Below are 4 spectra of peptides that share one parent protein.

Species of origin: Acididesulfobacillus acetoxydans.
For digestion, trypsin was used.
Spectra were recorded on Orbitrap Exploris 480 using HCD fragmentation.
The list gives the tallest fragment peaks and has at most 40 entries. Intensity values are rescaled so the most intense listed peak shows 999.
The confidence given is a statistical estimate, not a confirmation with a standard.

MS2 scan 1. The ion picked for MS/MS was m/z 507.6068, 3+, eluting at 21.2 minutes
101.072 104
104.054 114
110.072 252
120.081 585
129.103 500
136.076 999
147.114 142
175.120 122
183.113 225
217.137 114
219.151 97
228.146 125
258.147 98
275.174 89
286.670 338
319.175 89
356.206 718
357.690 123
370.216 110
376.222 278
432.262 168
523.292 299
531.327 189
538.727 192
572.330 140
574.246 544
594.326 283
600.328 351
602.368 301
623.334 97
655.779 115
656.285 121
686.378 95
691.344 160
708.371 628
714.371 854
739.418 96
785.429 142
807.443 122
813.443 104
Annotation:
m/z 101.07: immonium Q
m/z 120.08: immonium F
m/z 129.10: y1-18
m/z 147.11: y1
m/z 228.15: b2
m/z 258.15: y2-17
m/z 275.17: y2
m/z 356.21: b3
m/z 357.69: b6(2+)
m/z 376.22: y3
m/z 523.29: y4
m/z 572.33: a5
m/z 594.33: y5
m/z 600.33: b5
m/z 686.38: a6
m/z 691.34: y6-17
m/z 708.37: y6
m/z 714.37: b6
m/z 807.44: y7
m/z 813.44: b7
First choice: ARQPFNVNAFTQK
P(correct): 99%

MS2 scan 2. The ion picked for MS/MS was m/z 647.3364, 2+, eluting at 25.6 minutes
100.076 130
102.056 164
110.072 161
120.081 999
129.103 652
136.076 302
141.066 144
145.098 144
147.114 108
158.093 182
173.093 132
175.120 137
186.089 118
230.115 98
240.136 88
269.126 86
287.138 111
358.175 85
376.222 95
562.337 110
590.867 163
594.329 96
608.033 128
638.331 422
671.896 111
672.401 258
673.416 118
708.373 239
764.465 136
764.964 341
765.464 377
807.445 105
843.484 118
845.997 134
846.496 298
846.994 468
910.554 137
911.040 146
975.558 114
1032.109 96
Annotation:
m/z 120.08: immonium F
m/z 129.10: y1-18
m/z 147.11: y1
m/z 376.22: y3
m/z 594.33: y5
m/z 638.33: prec-18(2+)
m/z 708.37: y6
m/z 807.45: y7
First choice: QPFNVNAFTQK
P(correct): 99%

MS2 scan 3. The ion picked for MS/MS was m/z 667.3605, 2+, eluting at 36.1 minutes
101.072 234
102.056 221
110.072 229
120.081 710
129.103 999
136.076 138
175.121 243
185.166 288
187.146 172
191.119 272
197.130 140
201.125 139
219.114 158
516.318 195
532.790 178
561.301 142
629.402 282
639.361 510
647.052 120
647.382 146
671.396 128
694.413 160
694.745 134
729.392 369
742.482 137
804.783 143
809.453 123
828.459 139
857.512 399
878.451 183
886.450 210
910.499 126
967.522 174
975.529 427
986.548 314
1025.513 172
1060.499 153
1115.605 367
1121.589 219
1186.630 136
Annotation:
m/z 102.06: immonium E
m/z 120.08: immonium F
m/z 175.12: y1
m/z 191.12: a2
m/z 219.11: b2
m/z 516.32: y4
m/z 629.40: y5
m/z 742.48: y6
m/z 857.51: y7
m/z 986.55: y8
m/z 1060.50: b9
m/z 1115.61: y9
m/z 1186.63: y10
First choice: FAEEDILEIVR
P(correct): 99%

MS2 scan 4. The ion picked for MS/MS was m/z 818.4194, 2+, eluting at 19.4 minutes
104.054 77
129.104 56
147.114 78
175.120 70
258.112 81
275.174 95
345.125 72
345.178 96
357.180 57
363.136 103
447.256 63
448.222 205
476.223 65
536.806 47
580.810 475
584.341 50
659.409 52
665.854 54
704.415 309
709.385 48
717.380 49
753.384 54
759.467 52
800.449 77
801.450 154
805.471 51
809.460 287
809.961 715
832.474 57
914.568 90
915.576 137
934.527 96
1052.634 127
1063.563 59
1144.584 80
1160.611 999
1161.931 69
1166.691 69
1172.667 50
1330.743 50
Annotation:
m/z 104.05: immonium M
m/z 175.12: y1
m/z 345.13: b4-18
m/z 345.18: int SSGL
m/z 363.14: b4
m/z 448.22: a5
m/z 476.22: b5
m/z 580.81: y9(2+)
m/z 665.85: y11(2+)
m/z 709.39: y12(2+)
m/z 805.47: y6
m/z 934.53: y7
m/z 1063.56: y8
m/z 1160.61: y9
First choice: MSSGLPEENKQFLR
P(correct): 99%
Probably co-isolated: QEVLNHGVVIVATGAK [z=2] - y1 147.11, b2 258.11, y3 275.17, b3 357.18, y5 447.26, y7 659.41, y10 914.57

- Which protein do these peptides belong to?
  Histidinol-phosphate aminotransferase (hisC, A0A8S0W986).

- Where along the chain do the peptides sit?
  FAEEDILEIVR (171-181), ARQPFNVNAFTQK (244-256), QPFNVNAFTQK (246-256), MSSGLPEENKQFLR (338-351).

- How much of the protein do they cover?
  Coverage by residue: 38 of 359 (11%).